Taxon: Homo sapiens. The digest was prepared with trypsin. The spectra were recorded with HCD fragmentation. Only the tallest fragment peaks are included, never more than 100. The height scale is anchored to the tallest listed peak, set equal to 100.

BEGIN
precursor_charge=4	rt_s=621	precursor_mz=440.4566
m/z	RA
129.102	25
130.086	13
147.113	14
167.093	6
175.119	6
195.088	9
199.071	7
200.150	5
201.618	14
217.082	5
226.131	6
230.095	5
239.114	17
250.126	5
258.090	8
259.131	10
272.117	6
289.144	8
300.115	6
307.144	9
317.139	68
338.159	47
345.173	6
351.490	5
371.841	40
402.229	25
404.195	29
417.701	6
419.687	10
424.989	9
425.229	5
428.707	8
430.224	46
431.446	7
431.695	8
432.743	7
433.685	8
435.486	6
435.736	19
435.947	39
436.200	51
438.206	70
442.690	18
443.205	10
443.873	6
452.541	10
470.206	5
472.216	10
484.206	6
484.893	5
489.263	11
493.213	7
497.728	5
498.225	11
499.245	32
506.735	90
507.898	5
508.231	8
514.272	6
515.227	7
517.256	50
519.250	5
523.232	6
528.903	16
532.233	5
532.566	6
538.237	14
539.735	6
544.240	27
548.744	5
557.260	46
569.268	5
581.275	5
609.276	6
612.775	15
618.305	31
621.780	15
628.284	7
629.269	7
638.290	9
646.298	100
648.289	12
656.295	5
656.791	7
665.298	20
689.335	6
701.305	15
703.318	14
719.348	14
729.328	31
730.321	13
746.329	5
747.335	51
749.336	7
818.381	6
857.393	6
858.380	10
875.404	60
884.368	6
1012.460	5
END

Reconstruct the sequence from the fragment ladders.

With m/z 440.4566 and charge 4+, the precursor has a neutral mass of 1757.797 Da.

y ions in order from the C-terminus, measured from water plus a proton (19.018):
y1 147.113: +128.095 = K
y2 307.144: +160.031 = C(+57.02)
y3 404.195: +97.051 = P
y5 689.335: +285.140 = a gap (could be E + R, or V + W, in either order)
y6 818.381: +129.046 = E
y7 875.404: +57.023 = G
y8 1012.460: +137.056 = H
Gap between the last y ion and the whole peptide (MH+): 746.34 = residues left unassigned

b series from the N-terminal end, starting value H+ (1.007):
b2 317.139: +316.132 = a gap (could be C(+57.02) + R, in either order)
b3 430.224: +113.085 = L/I
b4 517.256: +87.032 = S
b5 646.298: +129.042 = E

The complement of y 1012.460 lies 101.05 from b 646.298: T

Partial sequence: <gap 316.132>LSETHGE<gap 285.140>PC[Carbamidomethyl]K. I and L are not distinguished.

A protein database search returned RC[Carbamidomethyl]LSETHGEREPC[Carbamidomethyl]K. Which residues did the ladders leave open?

316.132 = RC[Carbamidomethyl] (calculated 316.132)
285.140 = RE (calculated 285.144)
The whole peptide comes to 1757.794 Da, against 1757.797 measured.

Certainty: firm
Peak identities:
y1 147.113
y2 307.144
y3 404.195
y5 689.335
y5^2 345.173
y6 818.381
y7 875.404
y7^2 438.206
y8 1012.460
y8^2 506.735
y8^3 338.159
y9^2 557.260
y9^3 371.841
y10^2 621.780
y11^2 665.298
b2 317.139
b3 430.224
b4 517.256
b4^2 259.131
b5 646.298
b11^3 452.541
b12^3 484.893
b13^3 538.237
y1-H2O 129.102
y1-NH3 130.086
y4-H2O 515.227
y7-H2O 857.393
y7-NH3 858.380
y8-H2O^2 497.728
y8-NH3^2 498.225
y9-NH3^2 548.744
y10-H2O^2 612.775
y11-H2O^2 656.295
b2-NH3 300.115
b4-H2O 499.245
b4-H2O^2 250.126
b5-H2O 628.284
b5-NH3 629.269
b6-H2O 729.328
b6-NH3 730.321
a2 289.144
a3 402.229
a4 489.263
a5 618.305
precursor-NH3^4 436.200
int. HG-CO 167.093
int. HG 195.088
int. SE-H2O 199.071
int. SE 217.082
int. PC[Carbamidomethyl]-CO 230.095
int. TH 239.114
int. PC[Carbamidomethyl] 258.090
int. GERE 472.216
y11-H2O^2 M+1 656.791